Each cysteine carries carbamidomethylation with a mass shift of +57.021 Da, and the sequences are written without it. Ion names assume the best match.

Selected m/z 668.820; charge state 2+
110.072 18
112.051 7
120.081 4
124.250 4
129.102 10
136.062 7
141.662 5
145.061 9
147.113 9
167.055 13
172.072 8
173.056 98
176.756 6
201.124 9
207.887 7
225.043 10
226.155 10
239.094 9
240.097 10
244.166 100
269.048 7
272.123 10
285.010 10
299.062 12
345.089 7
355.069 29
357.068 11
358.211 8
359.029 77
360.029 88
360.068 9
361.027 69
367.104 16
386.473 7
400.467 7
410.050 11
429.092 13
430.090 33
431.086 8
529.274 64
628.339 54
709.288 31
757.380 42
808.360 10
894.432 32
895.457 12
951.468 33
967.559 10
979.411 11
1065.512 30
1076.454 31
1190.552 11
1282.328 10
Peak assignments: 147.113 y1 +K, 244.166 y2 +P, 358.211 y3 +N, 529.274 y5 +GN, 628.339 y6 +V, 757.380 y7 +E, 894.432 y8 +H, 951.468 y9 +G, 1065.512 y10 +N, 173.056 b1 +(+43.01)-E, 272.123 b2 +V, 709.288 b6, 808.360 b7 +V, 979.411 b9 +GN, 129.102 y1-H2O, 226.155 y2-H2O, 1076.454 b10-NH3, 145.061 a1, 172.072 NG internal, 110.072 immonium H
Possible identities:
1. (+43.01)-EVNGHEVGNNPK, probable, 90%
PTMs: carbamylation on the N-terminus | Formula: C54H85N19O21 | Monoisotopic mass: 1335.6167 Da | Matched intensity: 53% | Bond coverage: 10 of 11 | Protein: Protein PALS2 (PALS2, Q9NZW5) | Position in protein: 177-188 | Order taken from the database: G8-N9

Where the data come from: The origin of the sample is Homo sapiens. Conditions of this sample: strain: HEK293T; material: cells; method: Q Exactive, data-dependent MS/MS. The proteins were cleaved with trypsin. The experiment used HCD for fragmentation.